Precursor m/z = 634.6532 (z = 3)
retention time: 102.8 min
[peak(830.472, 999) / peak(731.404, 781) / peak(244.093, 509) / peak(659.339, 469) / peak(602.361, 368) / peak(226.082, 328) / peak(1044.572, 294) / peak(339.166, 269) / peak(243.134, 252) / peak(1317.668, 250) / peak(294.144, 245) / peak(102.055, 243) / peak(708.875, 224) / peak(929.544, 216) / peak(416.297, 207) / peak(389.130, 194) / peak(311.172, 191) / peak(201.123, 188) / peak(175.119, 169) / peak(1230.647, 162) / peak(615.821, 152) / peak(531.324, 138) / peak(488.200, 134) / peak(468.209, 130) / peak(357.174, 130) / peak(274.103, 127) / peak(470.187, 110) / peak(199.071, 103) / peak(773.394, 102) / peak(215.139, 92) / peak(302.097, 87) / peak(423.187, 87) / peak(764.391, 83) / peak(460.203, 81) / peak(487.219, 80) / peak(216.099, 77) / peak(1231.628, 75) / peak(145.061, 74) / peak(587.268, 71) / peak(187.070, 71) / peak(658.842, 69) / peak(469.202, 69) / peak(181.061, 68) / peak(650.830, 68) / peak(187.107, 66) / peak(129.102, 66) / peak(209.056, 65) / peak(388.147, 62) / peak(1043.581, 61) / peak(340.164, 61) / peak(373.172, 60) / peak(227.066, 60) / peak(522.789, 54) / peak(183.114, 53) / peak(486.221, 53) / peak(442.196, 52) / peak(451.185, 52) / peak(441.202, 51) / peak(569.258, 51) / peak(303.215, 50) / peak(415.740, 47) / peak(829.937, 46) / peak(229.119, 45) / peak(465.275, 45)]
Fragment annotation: 830.472 (y7+), 731.404 (y6+), 244.093 (b2+), 659.339 (y12++), 602.361 (y5+), 226.082 (b2-H2O+), 1044.572 (y9+), 339.166 (b3-H2O+), 243.134 (LE internal), 1317.668 (y12+), 102.055 (a1+), 708.875 (y13++), 929.544 (y8+), 416.297 (y3+), 389.130 (SGEN[Deamidated] internal), 201.123 (EV-CO internal), 175.119 (y1+), 1230.647 (y11+), 615.821 (y11++), 531.324 (y4+), 468.209 (b4-H2O+), 357.174 (b3+), 274.103 (SGE internal), 773.394 (y14++), 215.139 (LE-CO internal), 302.097 (GEN[Deamidated] internal), 764.391 (y14-H2O++), 216.099 (a2+), 145.061 (SG internal), 187.070 (GE internal), 650.830 (y12-NH3++), 187.107 (VS internal), 373.172 (EVSG internal), 227.066 (b2-NH3+), 522.789 (y9++), 486.221 (b4+), 303.215 (y2+), 415.740 (y7++), 829.937 (y15++), 229.119 (EV internal), 465.275 (y8++)
Potential peptides:
1. ENLEVSGEN[Deamidated]VVEADLKR (very strong, 99%)
Molecular formula: C79H132N22O32; Calculated monoisotopic mass: 1900.9378 Da; From protein: Cytochrome b-c1 complex subunit 2, mitochondrial (QCR2, P07257); Protein positions: 183-199; Residues the ladder does not order: E1-N2, G7-E8

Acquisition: Sample: Saccharomyces cerevisiae. The sample: material: mitochondria. Protein digestion was performed with trypsin. These spectra were measured on Orbitrap Exploris 480.